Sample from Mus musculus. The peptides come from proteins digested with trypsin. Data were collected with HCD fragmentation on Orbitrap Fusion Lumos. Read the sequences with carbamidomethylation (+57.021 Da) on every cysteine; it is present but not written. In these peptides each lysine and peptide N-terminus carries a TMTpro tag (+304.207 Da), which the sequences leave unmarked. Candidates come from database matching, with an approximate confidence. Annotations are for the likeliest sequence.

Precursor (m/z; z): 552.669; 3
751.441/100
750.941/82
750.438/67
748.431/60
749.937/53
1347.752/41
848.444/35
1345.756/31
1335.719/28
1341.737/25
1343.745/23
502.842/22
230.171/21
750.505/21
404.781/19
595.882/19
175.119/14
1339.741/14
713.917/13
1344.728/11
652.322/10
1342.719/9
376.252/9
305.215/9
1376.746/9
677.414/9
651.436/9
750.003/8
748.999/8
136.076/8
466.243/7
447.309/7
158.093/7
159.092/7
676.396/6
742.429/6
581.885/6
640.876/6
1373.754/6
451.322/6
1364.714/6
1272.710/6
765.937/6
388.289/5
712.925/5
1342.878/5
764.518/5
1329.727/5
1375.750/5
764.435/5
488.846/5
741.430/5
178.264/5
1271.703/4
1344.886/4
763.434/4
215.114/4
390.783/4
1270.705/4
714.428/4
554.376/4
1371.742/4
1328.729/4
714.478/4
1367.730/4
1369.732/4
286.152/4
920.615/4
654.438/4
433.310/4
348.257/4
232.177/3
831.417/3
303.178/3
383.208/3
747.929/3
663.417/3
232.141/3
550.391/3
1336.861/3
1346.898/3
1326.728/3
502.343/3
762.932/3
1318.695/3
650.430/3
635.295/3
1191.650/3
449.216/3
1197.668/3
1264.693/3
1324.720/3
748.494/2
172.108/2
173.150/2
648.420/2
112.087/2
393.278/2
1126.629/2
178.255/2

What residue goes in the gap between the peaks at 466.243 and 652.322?
Spacing 186.079 -> tryptophan (W), residue mass 186.079.

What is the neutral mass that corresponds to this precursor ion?
Taking the proton mass 1.00728 off the m/z and then multiplying by 3 gives 1654.985 Da.

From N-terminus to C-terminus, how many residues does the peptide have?
It contains 9 residues.

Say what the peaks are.
175.119	y1
232.141	y2
303.178	y3
466.243	y4
652.322	y5
848.444	y7
640.876	y8²⁺
376.252	b1
404.781	b2²⁺
502.842	b4²⁺
595.882	b5²⁺
677.414	b6²⁺
158.093	y1-NH3
215.114	y2-NH3
286.152	y3-NH3
449.216	y4-NH3
635.295	y5-NH3
831.417	y7-NH3
348.257	a1
112.087	immonium R-NH3
136.076	immonium Y
159.092	immonium W
305.215	whole tag

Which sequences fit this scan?
AKPVWYAGR (99%)

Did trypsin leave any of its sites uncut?
The peptide contains none.

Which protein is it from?
2-oxoglutarate dehydrogenase complex component E1 (Ogdh, Q60597), residues 980 to 988.

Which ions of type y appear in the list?
y1, y2, y3, y4, y5, y7 and y8.